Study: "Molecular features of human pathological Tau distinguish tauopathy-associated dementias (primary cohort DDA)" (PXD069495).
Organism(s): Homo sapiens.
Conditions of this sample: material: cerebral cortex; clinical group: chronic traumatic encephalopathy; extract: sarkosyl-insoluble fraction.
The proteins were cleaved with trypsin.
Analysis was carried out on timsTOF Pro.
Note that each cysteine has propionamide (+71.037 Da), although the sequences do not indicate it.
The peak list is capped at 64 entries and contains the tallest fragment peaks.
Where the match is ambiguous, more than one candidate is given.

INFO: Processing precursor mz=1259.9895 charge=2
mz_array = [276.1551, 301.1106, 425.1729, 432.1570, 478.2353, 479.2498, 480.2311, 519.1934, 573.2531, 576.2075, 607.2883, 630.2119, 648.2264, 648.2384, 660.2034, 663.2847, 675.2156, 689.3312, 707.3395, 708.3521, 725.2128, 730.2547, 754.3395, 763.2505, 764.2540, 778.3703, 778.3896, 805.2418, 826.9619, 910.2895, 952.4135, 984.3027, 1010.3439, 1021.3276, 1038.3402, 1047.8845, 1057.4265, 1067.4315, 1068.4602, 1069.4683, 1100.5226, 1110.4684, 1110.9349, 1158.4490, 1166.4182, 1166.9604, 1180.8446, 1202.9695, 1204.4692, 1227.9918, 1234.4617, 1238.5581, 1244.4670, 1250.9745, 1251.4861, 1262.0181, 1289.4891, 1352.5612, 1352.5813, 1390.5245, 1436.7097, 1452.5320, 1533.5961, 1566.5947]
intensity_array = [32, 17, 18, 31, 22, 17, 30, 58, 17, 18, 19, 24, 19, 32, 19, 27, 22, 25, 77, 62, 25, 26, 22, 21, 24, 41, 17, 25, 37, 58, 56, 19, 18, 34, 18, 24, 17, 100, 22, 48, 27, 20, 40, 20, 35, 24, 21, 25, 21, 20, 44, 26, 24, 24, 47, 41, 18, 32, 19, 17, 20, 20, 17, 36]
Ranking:
1. NADMSEDM[Oxidation]QQDAVDCATQAMEK picked at isotope +1 [tentative]
2. NADMSEDM[Oxidation]QQ[Deamidated]DAVDCATQAMEK [doubtful]
3. NADMSEDM[Oxidation]Q[Deamidated]QDAVDCATQAMEK [doubtful]
Protein match: Dynein light chain 2, cytoplasmic (DYNLL2, Q96FJ2) | Residues: 10-31 | Taxon: Homo sapiens | Observed mass: 2517.964 Da (M+1 peak)
Peak identities for the leading candidate:
276.16,y(2)
301.11,b(3)
432.16,b(4)
478.24,y(4)
519.19,b(5)
630.21,b(6)-18
648.23,b(6)
689.33,y(6)-18
707.34,y(6)
763.25,b(7)
764.25,b(7) iso1
778.37,y(7)
910.29,b(8)
952.41,y(8)
1021.33,b(9)-17
1038.34,b(9)
1067.43,y(9)
1158.45,y(20)-17^2+
1166.42,b(10)
1166.96,y(20)^2+
1250.97,precursor-17^2+
1251.49,precursor-17^2+ iso1
1352.58,y(12)
1566.59,b(14)